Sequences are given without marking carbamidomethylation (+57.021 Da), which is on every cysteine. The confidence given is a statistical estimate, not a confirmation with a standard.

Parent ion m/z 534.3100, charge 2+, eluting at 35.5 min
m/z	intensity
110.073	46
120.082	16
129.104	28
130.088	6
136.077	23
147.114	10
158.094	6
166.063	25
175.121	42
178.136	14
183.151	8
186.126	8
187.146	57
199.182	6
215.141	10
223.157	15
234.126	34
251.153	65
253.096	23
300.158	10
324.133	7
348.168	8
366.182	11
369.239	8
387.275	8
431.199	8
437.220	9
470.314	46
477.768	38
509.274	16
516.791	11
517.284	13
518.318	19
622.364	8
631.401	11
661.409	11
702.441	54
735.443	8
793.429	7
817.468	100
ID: LHDAIMIVR (confident)
Chemical formula: C47H82N14O12S
Matched intensity: 56%
Protein: T-complex protein 1 subunit eta (CCT7, Q99832)
Location: 389-397
Organism: Homo sapiens
Neutral mass: 1066.605 Da
Marked peaks: 817.468 [y7], 251.153 [b2], 702.441 [y6], 110.073 [H immonium], 175.121 [y1], 477.768 [y8^2+], 253.096 [HD internal], 518.318 [y4], 223.157 [a2], 631.401 [y5], 366.182 [b3], 300.158 [DAI internal], 437.220 [b4], 387.275 [y3], 348.168 [b3-H2O], 431.199 [DAIM internal], 324.133 [HDA internal], 158.094 [y1-NH3]

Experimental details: The sample material stems from Homo sapiens. Fragmentation technique: HCD.